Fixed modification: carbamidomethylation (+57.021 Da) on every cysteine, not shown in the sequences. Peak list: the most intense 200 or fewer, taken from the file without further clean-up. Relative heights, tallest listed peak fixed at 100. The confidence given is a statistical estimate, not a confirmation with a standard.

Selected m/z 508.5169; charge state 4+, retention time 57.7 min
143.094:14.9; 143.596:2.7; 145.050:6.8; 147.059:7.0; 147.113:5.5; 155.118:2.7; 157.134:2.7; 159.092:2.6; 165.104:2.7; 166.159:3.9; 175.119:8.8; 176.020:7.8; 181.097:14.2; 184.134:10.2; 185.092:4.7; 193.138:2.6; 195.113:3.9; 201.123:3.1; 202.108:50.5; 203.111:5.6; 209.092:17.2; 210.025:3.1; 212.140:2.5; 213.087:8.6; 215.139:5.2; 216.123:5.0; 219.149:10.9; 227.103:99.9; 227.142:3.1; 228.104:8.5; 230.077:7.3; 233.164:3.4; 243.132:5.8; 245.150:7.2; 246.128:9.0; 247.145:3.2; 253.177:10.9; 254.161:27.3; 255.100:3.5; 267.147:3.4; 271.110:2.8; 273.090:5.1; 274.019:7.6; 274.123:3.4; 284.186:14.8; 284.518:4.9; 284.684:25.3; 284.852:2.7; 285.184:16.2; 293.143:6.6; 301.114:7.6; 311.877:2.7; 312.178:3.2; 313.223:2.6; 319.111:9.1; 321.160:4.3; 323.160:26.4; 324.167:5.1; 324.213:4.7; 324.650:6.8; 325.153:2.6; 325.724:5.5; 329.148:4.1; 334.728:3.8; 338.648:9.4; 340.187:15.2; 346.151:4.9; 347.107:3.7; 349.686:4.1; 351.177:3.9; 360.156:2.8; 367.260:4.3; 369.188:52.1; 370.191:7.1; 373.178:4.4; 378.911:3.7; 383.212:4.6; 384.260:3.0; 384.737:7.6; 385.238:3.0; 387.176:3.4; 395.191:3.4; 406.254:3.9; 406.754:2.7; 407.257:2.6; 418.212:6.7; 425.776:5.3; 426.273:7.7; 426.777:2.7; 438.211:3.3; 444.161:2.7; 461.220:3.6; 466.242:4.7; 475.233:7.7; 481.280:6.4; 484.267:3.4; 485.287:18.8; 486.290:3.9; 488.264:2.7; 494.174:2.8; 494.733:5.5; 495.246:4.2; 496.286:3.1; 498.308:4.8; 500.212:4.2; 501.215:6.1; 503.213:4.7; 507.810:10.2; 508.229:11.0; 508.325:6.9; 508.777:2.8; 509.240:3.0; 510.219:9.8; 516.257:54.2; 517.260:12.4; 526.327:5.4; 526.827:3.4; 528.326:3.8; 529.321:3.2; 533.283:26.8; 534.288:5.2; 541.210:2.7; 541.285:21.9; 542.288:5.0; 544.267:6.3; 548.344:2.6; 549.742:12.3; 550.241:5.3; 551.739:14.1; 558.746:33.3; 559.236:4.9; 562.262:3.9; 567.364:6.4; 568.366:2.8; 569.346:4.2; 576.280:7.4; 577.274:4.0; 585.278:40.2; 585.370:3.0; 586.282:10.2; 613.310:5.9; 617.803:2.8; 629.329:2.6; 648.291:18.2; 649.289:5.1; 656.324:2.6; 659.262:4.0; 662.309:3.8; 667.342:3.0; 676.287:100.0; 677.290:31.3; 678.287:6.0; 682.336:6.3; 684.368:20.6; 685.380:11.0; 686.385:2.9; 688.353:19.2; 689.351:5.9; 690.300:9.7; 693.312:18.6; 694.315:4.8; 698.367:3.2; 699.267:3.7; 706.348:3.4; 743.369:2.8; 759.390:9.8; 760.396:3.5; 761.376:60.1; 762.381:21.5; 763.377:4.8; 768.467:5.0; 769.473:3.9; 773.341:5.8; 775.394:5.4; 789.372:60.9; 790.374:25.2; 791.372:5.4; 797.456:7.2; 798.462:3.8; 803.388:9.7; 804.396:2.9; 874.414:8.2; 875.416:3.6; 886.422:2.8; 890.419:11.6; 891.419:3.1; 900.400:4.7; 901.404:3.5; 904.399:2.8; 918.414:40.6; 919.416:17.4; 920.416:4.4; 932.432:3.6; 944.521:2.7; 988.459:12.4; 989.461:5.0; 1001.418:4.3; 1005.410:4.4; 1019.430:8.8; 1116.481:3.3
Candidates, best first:
1) KLAANADLFVNDAFGTAHR (90%)
Monoisotopic mass: 2030.0334 Da
Share of listed intensity explained: 11%
Backbone bonds with an ion: 16 of 18
Organism: Ectocarpus siliculosus
Precursor neutral mass: 2030.038 Da
Order taken from the database: K1-A3
Assigned peaks: y1+ at 175.119, y5+++ at 181.097, y2+ at 312.178, b3+ at 313.223, y3+ at 383.212, b4+ at 384.260, b5-NH3+ at 481.280, y4+ at 484.267, y9++ at 494.733, b5+ at 498.308, y5+ at 541.285, y5+ M+1 at 542.288, y10++ at 544.267, b6+ at 569.346, y11++ at 617.803, b7-NH3+ at 667.342, b7+ at 684.368, y6+ at 688.353, y6+ M+1 at 689.351, y7+ at 759.390, y7+ M+1 at 760.396, b8+ at 797.456, b8+ M+1 at 798.462, y8+ at 874.414, y8+ M+1 at 875.416, y17-H2O++ at 886.422, b9+ at 944.521, y9+ at 988.459, y9+ M+1 at 989.461

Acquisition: The sample was prepared from Ectocarpus siliculosus. The sample: strain: Ec32; material: histones from isolated nuclei; extract: acid-extracted histones, SDS-PAGE gel band, protease digest. Protease for the digest: trypsin. The fragmentation method was HCD, and the measurements were made on Q Exactive HF-X.